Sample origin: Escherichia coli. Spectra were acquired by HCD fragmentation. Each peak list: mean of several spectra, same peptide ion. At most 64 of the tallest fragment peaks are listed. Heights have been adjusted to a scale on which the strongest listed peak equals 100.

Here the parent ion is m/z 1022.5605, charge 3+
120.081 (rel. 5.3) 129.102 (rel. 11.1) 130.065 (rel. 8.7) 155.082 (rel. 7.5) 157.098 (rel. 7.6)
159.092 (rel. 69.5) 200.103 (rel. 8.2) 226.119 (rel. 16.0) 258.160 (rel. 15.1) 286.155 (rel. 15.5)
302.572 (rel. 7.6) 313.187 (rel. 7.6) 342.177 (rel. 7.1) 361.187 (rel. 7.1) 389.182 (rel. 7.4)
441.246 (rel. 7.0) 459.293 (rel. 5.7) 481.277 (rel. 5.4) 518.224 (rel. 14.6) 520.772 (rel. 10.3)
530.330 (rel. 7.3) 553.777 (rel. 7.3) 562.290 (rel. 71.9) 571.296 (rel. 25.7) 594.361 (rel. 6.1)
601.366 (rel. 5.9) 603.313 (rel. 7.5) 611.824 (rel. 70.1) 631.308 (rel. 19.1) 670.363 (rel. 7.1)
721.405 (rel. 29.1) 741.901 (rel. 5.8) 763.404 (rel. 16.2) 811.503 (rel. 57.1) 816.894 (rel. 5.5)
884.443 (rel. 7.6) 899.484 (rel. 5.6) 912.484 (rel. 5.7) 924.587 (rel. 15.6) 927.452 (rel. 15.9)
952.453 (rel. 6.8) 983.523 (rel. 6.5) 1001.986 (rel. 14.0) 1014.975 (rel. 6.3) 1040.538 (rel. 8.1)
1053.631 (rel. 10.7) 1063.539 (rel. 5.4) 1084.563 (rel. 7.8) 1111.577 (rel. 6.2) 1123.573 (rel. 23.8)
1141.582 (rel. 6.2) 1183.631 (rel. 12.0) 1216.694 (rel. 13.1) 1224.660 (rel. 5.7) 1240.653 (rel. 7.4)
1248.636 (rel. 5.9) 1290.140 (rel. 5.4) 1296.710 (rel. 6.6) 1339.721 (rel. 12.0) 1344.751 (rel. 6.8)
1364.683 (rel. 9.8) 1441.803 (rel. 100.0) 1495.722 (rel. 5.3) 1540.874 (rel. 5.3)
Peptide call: (carb)-IGQVKDENITVVWVPGAYELPLAAGALAK [99%]
Modifications: carbamylation on the N-terminus | Formula: C141H225N35O41 | Share of listed intensity explained: 80% | Cleavages seen: 18 of 28 | Source protein: 6,7-dimethyl-8-ribityllumazine synthase (ribE, P61714) | Location: 41-69 | Organism: Escherichia coli | Order not fixed by the main ion series: G2-Q3, K5-N8, G16-A17, P21-L22, G25-K29
Fragment assignments:
129.102  a(1)
155.082  int. PG
157.098  b(1)
159.092  Imm-W
200.103  int. AAG
226.119  int. PGA
258.160  int. VW-CO
286.155  int. VW
313.187  int. LAAG
342.177  b(3)
389.182  int. PGAY
441.246  b(4)
459.293  y(5)
481.277  int. PLAAGA
518.224  int. PGAYE
520.772  b(9)++
530.330  y(6)
562.290  b(10)-H2O++
571.296  b(10)++
601.366  y(7)
611.824  b(11)-H2O++
631.308  int. PGAYEL
670.363  b(12)++
721.405  y(15)++
763.404  b(13)++
811.503  y(9)
924.587  y(10)
927.452  b(8)
1040.538  b(9)
1053.631  y(11)
1123.573  b(10)-H2O
1141.582  b(10)
1216.694  y(12)
1240.653  b(11)
1339.721  b(12)
1344.751  y(14)
1441.803  y(15)
1540.874  y(16)